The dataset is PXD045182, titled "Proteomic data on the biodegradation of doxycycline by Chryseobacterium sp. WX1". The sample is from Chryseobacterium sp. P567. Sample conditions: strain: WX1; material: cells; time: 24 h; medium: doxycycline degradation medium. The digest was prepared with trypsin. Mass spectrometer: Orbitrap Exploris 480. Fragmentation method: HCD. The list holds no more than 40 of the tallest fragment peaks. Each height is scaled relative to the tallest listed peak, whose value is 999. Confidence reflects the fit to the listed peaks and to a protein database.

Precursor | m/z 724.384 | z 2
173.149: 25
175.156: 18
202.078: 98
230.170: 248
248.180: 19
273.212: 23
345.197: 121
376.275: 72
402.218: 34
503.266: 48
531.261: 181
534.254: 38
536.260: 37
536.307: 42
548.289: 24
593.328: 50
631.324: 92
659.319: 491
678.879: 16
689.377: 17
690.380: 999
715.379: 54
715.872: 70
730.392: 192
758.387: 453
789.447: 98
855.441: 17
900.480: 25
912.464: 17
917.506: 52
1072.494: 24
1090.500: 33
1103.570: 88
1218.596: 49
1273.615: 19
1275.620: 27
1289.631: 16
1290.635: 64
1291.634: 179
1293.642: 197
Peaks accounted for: 230.170 -> intact tag | 345.197 -> b1 | 376.275 -> y1 | 402.218 -> b2 | 503.266 -> a3 | 531.261 -> b3 | 536.307 -> y2 | 593.328 -> y3 | 631.324 -> a4 | 659.319 -> b4 | 690.380 -> y4 | 715.379 -> prec-H2O^2+ | 715.872 -> prec-NH3^2+ | 730.392 -> a5 | 758.387 -> b5 | 789.447 -> y5 | 855.441 -> b6 | 900.480 -> y6-NH3 | 912.464 -> b7 | 917.506 -> y6 | 1072.494 -> b8 | 1103.570 -> y8
Candidate: [TMT6plex]-DGEQVPGC[Carbamidomethyl]K[TMT6plex]
Match confidence: confident, 99%
Competing matches: none close
Modified residues: a TMT 6/10/11-plex tag on the N-terminus, carbamidomethylation on C8 and a TMT 6/10/11-plex tag on K9
Chemical formula: C55[13C]8H104N14[15N]2O20S
Matched intensity: 79%
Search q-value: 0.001